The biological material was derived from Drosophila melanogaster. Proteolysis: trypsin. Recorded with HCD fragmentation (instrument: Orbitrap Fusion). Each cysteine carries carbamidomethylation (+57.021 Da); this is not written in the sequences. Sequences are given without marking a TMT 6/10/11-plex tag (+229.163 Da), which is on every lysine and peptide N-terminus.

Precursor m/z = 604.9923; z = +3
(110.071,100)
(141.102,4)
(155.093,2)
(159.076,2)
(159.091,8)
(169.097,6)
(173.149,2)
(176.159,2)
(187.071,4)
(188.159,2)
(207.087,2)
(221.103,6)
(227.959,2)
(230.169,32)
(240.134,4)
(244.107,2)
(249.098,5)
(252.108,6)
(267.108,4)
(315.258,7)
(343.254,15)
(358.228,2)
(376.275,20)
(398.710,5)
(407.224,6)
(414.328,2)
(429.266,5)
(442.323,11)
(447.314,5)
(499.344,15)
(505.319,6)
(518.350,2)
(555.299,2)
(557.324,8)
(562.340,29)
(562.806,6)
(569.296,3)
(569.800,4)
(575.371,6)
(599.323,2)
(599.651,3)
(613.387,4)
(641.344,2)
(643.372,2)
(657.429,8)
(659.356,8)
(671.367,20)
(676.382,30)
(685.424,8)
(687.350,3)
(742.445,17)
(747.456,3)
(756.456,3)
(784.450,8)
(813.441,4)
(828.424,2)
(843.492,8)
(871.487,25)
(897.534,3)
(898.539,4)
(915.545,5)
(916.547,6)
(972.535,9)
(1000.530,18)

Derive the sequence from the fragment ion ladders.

For the precursor at m/z 604.9923 in charge state 3+, the neutral mass is 1811.955 Da.

y series, reading in from the C-terminus, initial value water plus a proton (19.018):
y1 376.275: +357.257 = K(+229.16)
y2 505.319: +129.044 = E
y3 562.340: +57.021 = G
y4 676.382: +114.042 = N
y5 813.441: +137.059 = H
From the last y ion to the whole peptide (MH+): 999.52 = a gap, not read here

b series | from N-terminus | start H+ (1.007):
b1 343.254: +342.247 = L/I with the terminal +229.16
b2 442.323: +99.069 = V
b3 499.344: +57.021 = G
b4 685.424: +186.080 = W
b5 742.445: +57.021 = G
b6 871.487: +129.042 = E
b7 1000.530: +129.043 = E

Sequence matched: LVGWGEEHNGEK (theoretical mass 1811.957 Da). The steps do not tell L from I, so the letters chosen there are not shown by the ladders.

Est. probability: 99%
Annotated peaks: [(110.071, "imm H"), (230.169, "tag ion"), (676.382, "y4"), (562.340, "y3"), (871.487, "b6"), (376.275, "y1"), (1000.530, "b7"), (742.445, "b5"), (499.344, "b3"), (343.254, "b1"), (442.323, "b2"), (972.535, "a7"), (685.424, "b4"), (843.492, "a6"), (657.429, "a4"), (159.091, "imm W"), (659.356, "y4-NH3"), (315.258, "a1"), (252.108, "internal HN"), (407.224, "y5 2+"), (505.319, "y2"), (249.098, "internal EH-H2O"), (398.710, "y5-NH3 2+"), (267.108, "internal EH"), (187.071, "internal GE"), (813.441, "y5"), (569.800, "b8 2+ isotope"), (569.296, "b8 2+"), (414.328, "a2"), (244.107, "internal GW"), (599.323, "precursor-NH3 3+"), (159.076, "internal GE-CO")]